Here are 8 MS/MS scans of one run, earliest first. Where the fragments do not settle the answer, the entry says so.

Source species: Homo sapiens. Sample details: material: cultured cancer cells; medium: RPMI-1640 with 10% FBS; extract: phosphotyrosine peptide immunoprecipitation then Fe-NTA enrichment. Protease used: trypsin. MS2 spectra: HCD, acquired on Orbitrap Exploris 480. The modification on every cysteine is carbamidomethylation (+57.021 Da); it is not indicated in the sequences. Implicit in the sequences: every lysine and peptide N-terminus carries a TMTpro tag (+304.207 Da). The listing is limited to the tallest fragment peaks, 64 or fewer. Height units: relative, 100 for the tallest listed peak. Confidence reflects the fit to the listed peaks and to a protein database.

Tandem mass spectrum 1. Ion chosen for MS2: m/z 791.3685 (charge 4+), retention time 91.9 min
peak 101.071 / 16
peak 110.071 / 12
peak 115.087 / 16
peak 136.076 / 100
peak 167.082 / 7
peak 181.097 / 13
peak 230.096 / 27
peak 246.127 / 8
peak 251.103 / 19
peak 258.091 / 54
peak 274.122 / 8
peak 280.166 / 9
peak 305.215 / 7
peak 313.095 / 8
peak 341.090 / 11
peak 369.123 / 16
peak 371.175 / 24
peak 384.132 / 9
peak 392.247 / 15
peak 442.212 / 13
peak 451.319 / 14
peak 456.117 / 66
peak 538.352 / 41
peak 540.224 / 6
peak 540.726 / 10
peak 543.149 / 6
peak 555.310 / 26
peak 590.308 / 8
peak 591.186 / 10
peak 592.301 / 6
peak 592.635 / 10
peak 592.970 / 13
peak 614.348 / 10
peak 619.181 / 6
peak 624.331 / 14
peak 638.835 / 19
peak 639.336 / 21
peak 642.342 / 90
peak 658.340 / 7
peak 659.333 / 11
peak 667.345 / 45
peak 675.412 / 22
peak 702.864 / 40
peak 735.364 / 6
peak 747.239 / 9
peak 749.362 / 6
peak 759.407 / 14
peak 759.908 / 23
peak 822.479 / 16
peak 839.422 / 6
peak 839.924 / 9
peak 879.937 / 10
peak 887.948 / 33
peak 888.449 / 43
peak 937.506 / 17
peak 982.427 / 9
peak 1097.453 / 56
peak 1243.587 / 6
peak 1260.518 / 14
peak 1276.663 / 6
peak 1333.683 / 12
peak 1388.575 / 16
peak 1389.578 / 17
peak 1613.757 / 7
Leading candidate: SYSPY(+79.97)DYQPCLAGPNQDFHSK, high, 99%
Peak identities:
* 451.319 = y1
* 538.352 = y2
* 675.412 = y3
* 822.479 = y4
* 937.506 = y5
* 590.308 = y7++
* 1276.663 = y8
* 638.835 = y8++
* 1333.683 = y9
* 667.345 = y9++
* 702.864 = y10++
* 759.407 = y11++
* 839.422 = y12++
* 887.948 = y13++
* 592.301 = y13+++
* 392.247 = b1
* 555.310 = b2
* 642.342 = b3
* 982.427 = b5
* 1097.453 = b6
* 1260.518 = b7
* 1388.575 = b8
* 658.340 = y9-H2O++
* 624.331 = b3-H2O
* 614.348 = a3
* 230.096 = internal-PC-CO
* 246.127 = internal-CL-CO
* 251.103 = internal-YS
* 258.091 = internal-PC
* 274.122 = internal-CL
* 313.095 = internal-PY(+79.97)-CO
* 341.090 = internal-PY(+79.97)
* 371.175 = internal-PCL
* 442.212 = internal-PCLA
* 456.117 = internal-PY(+79.97)D
* 543.149 = internal-SPY(+79.97)D
* 591.186 = internal-YSPY(+79.97)
* 619.181 = internal-PY(+79.97)DY
* 747.239 = internal-PY(+79.97)DYQ
* 101.071 = imm Q
* 110.071 = imm H
* 136.076 = imm Y
* 305.215 = cleaved tag
* 592.635 = y13+++ iso1
* 592.970 = y13+++ iso2
* 639.336 = y8++ iso1
* 759.908 = y11++ iso1
* 839.924 = y12++ iso1
* 888.449 = y13++ iso1
* 1389.578 = b8 iso1

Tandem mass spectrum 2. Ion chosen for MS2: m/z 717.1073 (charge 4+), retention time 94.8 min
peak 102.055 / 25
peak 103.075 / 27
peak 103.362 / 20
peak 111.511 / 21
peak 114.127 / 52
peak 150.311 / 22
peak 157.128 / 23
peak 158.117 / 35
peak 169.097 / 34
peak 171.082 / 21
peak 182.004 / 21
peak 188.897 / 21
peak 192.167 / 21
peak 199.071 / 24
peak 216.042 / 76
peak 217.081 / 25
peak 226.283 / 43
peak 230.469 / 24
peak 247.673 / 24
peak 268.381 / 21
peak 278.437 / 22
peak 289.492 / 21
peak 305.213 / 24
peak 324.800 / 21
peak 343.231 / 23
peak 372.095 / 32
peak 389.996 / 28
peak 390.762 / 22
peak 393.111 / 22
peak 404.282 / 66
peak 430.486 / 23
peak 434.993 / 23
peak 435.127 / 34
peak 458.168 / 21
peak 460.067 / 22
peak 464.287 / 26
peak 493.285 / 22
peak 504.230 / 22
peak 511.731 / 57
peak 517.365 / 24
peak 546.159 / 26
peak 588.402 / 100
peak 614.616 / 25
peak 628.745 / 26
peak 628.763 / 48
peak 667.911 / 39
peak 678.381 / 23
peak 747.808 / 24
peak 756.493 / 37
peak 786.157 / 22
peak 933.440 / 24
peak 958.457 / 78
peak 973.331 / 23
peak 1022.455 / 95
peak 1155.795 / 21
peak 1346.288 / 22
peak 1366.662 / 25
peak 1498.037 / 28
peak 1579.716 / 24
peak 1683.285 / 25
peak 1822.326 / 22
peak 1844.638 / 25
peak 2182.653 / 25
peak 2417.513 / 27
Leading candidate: VLAPASTLQSSY(+79.97)QIPTENSM(+15.99)TAR, low, 55%; alternatively other, low, 45%
Peak identities:
* 1022.455 = y9
* 511.731 = y9++
* 404.282 = b1
* 517.365 = b2
* 588.402 = b3
* 756.493 = b5
* 958.457 = y9-CH4SO
* 102.055 = imm E
* 216.042 = imm Y(ph)
* 305.213 = cleaved tag

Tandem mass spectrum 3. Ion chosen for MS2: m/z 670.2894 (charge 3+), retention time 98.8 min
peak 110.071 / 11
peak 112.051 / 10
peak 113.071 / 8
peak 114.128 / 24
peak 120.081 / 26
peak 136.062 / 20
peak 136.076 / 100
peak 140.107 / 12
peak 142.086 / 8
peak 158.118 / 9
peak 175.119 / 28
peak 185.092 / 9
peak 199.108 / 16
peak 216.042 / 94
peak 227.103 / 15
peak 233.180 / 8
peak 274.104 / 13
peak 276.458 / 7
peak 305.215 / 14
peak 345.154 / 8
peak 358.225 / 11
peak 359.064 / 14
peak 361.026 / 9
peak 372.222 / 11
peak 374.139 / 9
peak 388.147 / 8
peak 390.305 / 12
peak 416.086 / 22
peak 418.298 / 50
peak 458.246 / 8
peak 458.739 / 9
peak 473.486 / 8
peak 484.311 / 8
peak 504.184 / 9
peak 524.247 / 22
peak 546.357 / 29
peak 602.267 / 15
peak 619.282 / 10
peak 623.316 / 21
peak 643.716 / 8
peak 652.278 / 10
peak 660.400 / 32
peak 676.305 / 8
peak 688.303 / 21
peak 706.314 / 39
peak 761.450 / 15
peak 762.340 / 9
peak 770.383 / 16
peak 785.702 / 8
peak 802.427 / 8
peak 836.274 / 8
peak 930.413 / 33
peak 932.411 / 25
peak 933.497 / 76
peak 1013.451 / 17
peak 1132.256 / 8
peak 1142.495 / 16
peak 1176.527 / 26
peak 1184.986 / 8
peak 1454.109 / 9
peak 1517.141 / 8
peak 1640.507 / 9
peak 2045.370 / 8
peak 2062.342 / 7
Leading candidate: Y(+79.97)ASPEM(+15.99)CFVFSDR, high, 99%
Peak identities:
* 175.119 = y1
* 524.247 = y4
* 623.316 = y5
* 770.383 = y6
* 930.413 = y7
* 652.278 = y10++
* 619.282 = b2
* 706.314 = b3
* 932.411 = b5
* 1013.451 = y8-CH4SO
* 1142.495 = y9-CH4SO
* 688.303 = b3-H2O
* 374.139 = internal-PEM(+15.99)
* 120.081 = imm F
* 136.076 = imm Y
* 216.042 = imm Y(ph)
* 305.215 = cleaved tag

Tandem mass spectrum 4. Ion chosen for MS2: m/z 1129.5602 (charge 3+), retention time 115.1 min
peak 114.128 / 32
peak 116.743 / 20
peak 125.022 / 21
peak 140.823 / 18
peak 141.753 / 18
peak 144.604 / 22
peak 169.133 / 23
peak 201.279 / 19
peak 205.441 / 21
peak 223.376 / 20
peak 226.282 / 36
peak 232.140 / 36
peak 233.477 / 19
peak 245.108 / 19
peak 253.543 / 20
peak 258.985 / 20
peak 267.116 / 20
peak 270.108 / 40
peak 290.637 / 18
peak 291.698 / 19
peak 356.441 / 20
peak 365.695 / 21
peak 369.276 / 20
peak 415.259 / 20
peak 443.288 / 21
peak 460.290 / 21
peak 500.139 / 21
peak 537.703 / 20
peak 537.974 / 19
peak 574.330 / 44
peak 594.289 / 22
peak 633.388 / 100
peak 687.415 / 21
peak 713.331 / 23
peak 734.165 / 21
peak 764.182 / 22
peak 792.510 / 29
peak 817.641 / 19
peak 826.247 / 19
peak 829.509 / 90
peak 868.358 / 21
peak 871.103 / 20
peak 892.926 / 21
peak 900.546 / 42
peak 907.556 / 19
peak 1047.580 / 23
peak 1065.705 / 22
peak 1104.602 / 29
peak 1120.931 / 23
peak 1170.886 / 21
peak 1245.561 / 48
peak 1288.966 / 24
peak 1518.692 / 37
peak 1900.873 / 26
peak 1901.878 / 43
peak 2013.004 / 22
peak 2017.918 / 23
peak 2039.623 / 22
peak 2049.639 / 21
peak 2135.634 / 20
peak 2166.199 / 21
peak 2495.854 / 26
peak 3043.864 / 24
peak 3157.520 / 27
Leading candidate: TVQPVAM(+15.99)GPDGLPVDASSVSNNY(+79.97)IQTLGR, fairly high, 90%
Peak identities:
* 232.140 = y2
* 574.330 = y5
* 687.415 = y6
* 1245.561 = y10
* 1518.692 = y13
* 1900.873 = y17
* 633.388 = b3
* 829.509 = b5
* 900.546 = b6
* 1047.580 = b7
* 1104.602 = b8
* 270.108 = internal-GPD
* 1901.878 = y17 iso1

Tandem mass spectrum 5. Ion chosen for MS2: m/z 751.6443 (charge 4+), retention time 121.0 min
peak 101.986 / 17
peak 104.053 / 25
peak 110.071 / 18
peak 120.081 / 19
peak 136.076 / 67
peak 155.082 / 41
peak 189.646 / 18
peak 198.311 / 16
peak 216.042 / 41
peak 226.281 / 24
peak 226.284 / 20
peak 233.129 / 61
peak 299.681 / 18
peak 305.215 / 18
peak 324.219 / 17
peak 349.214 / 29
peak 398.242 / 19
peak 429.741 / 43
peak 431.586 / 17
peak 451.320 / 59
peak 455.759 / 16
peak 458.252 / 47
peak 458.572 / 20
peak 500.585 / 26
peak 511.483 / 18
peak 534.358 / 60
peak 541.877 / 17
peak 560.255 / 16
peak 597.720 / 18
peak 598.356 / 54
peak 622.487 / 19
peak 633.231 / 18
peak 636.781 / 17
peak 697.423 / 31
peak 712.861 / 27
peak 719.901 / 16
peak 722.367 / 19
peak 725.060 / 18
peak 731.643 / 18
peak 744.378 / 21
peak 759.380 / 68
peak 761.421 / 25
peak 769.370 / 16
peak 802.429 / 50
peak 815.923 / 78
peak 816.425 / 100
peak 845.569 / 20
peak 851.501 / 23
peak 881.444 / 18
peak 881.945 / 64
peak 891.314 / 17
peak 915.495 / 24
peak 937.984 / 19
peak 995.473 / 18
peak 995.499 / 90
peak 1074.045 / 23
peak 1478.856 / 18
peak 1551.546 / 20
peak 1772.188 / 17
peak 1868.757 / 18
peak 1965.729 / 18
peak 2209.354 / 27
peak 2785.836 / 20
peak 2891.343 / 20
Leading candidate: Y(+79.97)YKETSGLMLDVGPYM(+15.99)K, medium, 70%; alternatively YY(+79.97)KETSGLMLDVGPYM(+15.99)K, very low, 25%
These differ only in where the modification sits.
Peak identities, taking the likeliest candidate:
* 451.320 = y1
* 598.356 = y2
* 299.681 = y2++
* 761.421 = y3
* 429.741 = y4++
* 915.495 = y5
* 458.252 = y5++
* 759.380 = b7++
* 815.923 = b8++
* 881.444 = b9++
* 937.984 = b10++
* 995.499 = b11++
* 534.358 = y2-CH4SO
* 697.423 = y3-CH4SO
* 851.501 = y5-CH4SO
* 104.053 = imm M
* 136.076 = imm Y
* 216.042 = imm Y(ph)
* 305.215 = cleaved tag
* 816.425 = b8++ iso1

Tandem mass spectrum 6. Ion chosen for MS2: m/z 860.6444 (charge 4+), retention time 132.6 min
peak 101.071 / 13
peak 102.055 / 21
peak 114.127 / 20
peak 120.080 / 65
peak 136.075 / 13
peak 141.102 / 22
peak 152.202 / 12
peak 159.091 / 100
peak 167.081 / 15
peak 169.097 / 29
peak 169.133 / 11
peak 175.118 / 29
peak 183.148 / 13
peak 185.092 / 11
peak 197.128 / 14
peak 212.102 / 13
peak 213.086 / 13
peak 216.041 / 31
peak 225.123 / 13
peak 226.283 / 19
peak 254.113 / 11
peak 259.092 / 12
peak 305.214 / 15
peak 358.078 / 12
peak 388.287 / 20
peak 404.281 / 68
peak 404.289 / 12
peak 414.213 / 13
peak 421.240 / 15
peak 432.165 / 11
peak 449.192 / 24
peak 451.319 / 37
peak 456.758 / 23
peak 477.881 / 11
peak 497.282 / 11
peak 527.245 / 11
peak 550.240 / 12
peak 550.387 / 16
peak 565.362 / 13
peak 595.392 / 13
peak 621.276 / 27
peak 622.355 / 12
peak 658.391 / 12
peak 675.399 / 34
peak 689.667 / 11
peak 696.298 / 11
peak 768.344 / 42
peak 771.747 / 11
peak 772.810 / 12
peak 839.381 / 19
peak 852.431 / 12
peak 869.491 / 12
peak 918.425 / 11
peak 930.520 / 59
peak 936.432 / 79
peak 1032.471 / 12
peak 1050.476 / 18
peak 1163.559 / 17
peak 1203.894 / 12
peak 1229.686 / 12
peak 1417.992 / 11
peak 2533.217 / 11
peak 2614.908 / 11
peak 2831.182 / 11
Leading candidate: VPSSPSAWLNSEANY(+79.97)CELNPAFATGCGR, fairly high, 85%; alternatively other, very low, 15%
Peak identities:
* 175.118 = y1
* 449.192 = y4
* 550.240 = y5
* 621.276 = y6
* 768.344 = y7
* 839.381 = y8
* 936.432 = y9
* 1050.476 = y10
* 1163.559 = y11
* 404.281 = b1
* 675.399 = b4
* 930.520 = b7
* 1229.686 = b9
* 432.165 = y4-NH3
* 918.425 = y9-H2O
* 1032.471 = y10-H2O
* 141.102 = internal-PA-CO
* 167.081 = internal-PS-H2O
* 169.097 = internal-PA
* 185.092 = internal-PS
* 212.102 = internal-NP
* 358.078 = internal-NY(+79.97)
* 414.213 = internal-WLN
* 527.245 = internal-PSSPSA
* 102.055 = imm E
* 120.080 = imm F
* 136.075 = imm Y
* 159.091 = imm W
* 216.041 = imm Y(ph)
* 305.214 = cleaved tag

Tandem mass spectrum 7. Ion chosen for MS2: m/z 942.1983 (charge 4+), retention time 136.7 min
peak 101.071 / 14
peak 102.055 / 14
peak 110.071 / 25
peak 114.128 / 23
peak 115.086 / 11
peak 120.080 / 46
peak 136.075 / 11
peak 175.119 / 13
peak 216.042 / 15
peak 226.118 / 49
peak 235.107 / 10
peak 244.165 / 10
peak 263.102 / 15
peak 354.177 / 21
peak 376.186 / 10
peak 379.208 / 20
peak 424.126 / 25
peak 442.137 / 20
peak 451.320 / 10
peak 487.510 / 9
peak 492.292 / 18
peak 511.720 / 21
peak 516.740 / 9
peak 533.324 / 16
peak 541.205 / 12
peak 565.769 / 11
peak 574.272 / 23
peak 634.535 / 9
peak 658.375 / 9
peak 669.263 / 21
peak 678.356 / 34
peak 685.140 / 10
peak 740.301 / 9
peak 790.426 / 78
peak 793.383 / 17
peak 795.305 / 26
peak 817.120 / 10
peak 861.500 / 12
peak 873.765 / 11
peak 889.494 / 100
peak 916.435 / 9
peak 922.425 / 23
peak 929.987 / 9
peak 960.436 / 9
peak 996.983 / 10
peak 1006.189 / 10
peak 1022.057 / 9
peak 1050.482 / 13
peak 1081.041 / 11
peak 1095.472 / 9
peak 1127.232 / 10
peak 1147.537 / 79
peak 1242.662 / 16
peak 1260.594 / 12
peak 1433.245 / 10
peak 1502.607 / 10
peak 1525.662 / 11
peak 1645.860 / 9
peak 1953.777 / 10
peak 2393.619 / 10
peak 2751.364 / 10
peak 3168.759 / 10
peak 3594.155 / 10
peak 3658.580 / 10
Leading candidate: DIEQVPQQPTY(+79.97)VQALFDFDPQEDGELGFR, fairly high, 85%; alternatively other, very low, 15%
Peak identities:
* 175.119 = y1
* 379.208 = y3
* 492.292 = y4
* 678.356 = y6
* 793.383 = y7
* 922.425 = y8
* 1050.482 = y9
* 1147.537 = y10
* 574.272 = y10++
* 533.324 = b2
* 790.426 = b4
* 889.494 = b5
* 1242.662 = b8
* 516.740 = y9-H2O++
* 861.500 = a5
* 226.118 = internal-PQ
* 235.107 = internal-FD-CO
* 263.102 = internal-FD
* 354.177 = internal-PQQ
* 376.186 = internal-LFD
* 424.126 = internal-PTY(+79.97)-H2O
* 442.137 = internal-PTY(+79.97)
* 541.205 = internal-PTY(+79.97)V
* 669.263 = internal-PTY(+79.97)VQ
* 740.301 = internal-PTY(+79.97)VQA
* 795.305 = internal-PQQPTY(+79.97)
* 101.071 = imm Q
* 102.055 = imm E
* 120.080 = imm F
* 136.075 = imm Y
* 216.042 = imm Y(ph)

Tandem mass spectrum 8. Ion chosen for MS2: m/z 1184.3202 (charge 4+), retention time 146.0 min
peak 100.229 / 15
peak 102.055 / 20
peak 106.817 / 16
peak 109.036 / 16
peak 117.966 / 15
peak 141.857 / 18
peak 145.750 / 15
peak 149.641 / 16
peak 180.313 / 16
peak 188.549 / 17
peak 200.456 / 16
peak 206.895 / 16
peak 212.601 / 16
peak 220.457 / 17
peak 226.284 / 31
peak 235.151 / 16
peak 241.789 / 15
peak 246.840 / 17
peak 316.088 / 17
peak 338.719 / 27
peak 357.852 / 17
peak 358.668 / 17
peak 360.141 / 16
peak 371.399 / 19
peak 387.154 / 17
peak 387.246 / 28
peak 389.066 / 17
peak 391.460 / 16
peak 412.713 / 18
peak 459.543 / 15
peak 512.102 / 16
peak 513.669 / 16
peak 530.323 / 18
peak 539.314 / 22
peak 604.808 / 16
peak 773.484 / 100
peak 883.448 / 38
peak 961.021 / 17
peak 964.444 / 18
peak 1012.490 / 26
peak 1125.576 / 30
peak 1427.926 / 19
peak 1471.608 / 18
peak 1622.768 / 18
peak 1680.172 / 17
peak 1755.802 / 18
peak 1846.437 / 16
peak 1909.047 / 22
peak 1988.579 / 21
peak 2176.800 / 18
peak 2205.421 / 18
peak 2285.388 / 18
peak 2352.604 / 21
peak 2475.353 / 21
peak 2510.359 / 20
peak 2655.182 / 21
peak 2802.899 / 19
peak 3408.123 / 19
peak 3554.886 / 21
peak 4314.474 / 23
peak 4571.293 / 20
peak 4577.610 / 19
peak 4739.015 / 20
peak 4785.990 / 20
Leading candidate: AYSQEEITQGFEETGDTLYAPY(+79.97)STHFQLQNQPPQK, very low, 25%; alternatively AYSQEEITQGFEETGDTLY(+79.97)APYSTHFQLQNQPPQK, very low, 25%; alternatively other, low, 50%
These differ only in where the modification sits.
Peak identities, taking the likeliest candidate:
* 338.719 = y3++
* 773.484 = y4
* 387.246 = y4++
* 539.314 = b2
* 883.448 = b5
* 1012.490 = b6
* 1125.576 = b7
* 360.141 = internal-EET
* 387.154 = internal-QEE
* 102.055 = imm E